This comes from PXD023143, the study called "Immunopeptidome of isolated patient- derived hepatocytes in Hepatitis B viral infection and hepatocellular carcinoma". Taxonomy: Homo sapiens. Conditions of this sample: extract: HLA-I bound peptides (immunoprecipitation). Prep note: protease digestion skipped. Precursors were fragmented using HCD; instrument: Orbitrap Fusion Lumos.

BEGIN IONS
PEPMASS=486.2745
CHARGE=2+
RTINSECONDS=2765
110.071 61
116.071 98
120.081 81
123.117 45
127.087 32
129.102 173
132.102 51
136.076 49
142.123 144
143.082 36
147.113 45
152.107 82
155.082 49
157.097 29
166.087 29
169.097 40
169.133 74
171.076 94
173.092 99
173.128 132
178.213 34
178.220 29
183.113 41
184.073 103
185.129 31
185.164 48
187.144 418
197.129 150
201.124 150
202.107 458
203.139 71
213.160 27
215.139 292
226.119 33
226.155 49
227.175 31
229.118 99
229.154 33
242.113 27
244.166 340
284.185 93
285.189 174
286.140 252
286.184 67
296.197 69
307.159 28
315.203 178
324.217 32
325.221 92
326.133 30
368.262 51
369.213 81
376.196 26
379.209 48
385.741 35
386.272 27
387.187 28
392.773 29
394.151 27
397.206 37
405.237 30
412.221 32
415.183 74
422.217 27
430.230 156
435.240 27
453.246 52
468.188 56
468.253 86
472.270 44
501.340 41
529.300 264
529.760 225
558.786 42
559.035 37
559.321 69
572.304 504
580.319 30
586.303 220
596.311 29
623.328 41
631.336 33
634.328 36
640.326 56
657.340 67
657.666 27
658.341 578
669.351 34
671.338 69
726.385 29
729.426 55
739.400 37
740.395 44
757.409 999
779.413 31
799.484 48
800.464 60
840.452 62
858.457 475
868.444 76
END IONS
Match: LTVEVDAPK - almost certain
PTMs: none
Chemical formula: C43H74N10O15
Theoretical neutral mass: 970.5335 Da
Error: +1.0 ppm
Explained intensity: 52%
Species: Homo sapiens
Neutral mass: 970.534 Da
Labelled peaks: 147.113 y1+ | 244.166 y2+ | 315.203 y3+ | 430.230 y4+ | 529.300 y5+ | 658.341 y6+ | 757.409 y7+ | 379.209 y7++ | 858.457 y8+ | 215.139 b2+ | 657.340 b6+ | 129.102 y1-H2O+ | 226.155 y2-H2O+ | 412.221 y4-H2O+ | 640.326 y6-H2O+ | 739.400 y7-H2O+ | 840.452 y8-H2O+ | 197.129 b2-H2O+ | 296.197 b3-H2O+ | 187.144 a2+ | 169.097 internal AP | 173.128 internal TV-CO | 183.113 internal TV-H2O | 201.124 internal TV | 229.118 internal VE | 286.140 internal VDA | 415.183 internal EVDA